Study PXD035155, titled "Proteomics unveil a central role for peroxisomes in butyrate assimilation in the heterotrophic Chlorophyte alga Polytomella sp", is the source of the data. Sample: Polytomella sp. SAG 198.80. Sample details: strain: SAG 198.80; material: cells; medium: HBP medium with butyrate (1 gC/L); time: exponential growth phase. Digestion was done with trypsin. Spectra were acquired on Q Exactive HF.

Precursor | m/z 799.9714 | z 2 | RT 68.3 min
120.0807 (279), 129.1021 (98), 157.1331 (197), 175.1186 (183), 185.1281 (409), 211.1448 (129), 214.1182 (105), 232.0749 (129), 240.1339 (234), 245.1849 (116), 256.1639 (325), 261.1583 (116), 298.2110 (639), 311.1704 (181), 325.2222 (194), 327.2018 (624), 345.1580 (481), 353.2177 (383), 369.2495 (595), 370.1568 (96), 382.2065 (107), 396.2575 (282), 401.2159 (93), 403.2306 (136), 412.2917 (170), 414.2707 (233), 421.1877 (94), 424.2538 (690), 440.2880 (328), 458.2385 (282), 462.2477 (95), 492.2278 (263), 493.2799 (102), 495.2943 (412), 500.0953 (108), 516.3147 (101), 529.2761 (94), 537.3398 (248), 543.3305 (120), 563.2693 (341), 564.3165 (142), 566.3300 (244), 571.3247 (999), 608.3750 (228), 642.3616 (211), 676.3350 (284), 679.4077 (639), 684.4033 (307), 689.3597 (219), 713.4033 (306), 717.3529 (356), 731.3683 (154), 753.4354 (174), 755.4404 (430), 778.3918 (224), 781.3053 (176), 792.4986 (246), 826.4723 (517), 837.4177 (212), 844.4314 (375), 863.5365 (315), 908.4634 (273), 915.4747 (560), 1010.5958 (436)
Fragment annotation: 120.0807 imm F | 157.1331 a2 | 185.1281 b2 | 240.1339 internal-AAP | 245.1849 y2 | 256.1639 internal-LAA | 298.2110 b3 | 311.1704 internal-AAPA | 327.2018 internal-AAIA | 345.1580 internal-IC(+57.02)A | 353.2177 internal-LAAP | 369.2495 b4 | 403.2306 internal-AIAF | 412.2917 a5 | 421.1877 internal-FIC(+57.02) | 424.2538 internal-PAAIA | 440.2880 b5 | 492.2278 internal-AFIC(+57.02) | 537.3398 b6 | 571.3247 internal-PAAIAF | 608.3750 b7 | 679.4077 b8 | 792.4986 b9 | 863.5365 b10 | 1010.5958 b11
Match: AILAAPAAIAFIC(+57.02)ALL [99%]
Mods: carbamidomethylation on C13
Elemental formula: C76H127N17O18S
Theoretical neutral mass: 1597.9266 Da
Explained intensity: 52%
Backbone bonds with an ion: 11 of 15
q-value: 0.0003
Protein match: Uncharacterized protein (PPAR00522_LOCUS21716, A0A7S0YT11)
Protein positions: 190-205
Precursor neutral mass: 1597.928 Da
Order not shown by the fragments: A1-I2, I12-A14